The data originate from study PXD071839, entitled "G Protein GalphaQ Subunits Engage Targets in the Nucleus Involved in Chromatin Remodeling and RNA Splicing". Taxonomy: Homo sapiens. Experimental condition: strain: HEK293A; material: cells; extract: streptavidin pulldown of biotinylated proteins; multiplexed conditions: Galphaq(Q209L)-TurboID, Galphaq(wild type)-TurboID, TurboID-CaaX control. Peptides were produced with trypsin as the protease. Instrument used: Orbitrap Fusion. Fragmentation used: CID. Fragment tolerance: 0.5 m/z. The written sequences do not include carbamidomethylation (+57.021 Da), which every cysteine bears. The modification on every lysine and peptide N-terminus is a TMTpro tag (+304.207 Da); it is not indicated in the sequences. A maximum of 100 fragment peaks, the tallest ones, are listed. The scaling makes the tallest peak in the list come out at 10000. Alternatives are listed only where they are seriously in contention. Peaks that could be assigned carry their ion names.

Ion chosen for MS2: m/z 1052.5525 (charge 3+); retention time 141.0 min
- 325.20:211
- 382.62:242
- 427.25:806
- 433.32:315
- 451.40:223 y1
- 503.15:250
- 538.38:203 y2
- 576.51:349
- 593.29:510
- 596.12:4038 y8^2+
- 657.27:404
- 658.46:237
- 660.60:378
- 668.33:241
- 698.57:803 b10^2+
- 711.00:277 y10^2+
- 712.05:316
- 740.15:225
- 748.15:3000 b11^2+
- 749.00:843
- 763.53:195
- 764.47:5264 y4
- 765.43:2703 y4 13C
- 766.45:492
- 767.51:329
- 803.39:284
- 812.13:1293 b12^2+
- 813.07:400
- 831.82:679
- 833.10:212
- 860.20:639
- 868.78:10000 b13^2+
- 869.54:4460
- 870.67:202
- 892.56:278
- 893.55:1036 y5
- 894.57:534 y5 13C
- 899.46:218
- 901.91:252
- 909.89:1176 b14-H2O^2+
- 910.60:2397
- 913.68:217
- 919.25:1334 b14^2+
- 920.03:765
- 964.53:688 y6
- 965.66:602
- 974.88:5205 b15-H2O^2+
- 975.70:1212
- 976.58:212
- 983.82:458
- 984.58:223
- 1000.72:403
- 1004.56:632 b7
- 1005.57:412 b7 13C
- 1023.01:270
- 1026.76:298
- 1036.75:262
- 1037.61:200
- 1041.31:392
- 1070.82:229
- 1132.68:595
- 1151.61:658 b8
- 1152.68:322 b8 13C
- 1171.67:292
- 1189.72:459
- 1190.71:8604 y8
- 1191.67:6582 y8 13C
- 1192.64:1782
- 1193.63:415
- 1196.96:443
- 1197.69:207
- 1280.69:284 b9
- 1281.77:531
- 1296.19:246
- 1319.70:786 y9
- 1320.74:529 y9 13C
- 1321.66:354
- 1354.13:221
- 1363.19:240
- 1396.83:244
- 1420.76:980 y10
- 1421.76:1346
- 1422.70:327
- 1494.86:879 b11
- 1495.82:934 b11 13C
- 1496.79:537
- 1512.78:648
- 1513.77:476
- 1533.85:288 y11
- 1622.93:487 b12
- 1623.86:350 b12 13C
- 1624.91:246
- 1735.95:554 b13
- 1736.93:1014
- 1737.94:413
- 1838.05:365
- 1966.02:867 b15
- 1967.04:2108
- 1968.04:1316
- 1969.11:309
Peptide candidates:
1) QGSSLNLFEDVQITEPEAEPESK (prob. 0.99)
Monoisotopic mass: 3154.6167 Da; Mass error: +6.0 ppm; Share of listed intensity explained: 62%; Bonds covered: 14 of 22; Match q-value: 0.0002; Protein match: Rab11 family-interacting protein 1 (RAB11FIP1, Q6WKZ4); Protein positions: 498-520; Stretches of unproven order: Q1-L7, P16-E17, P20-E21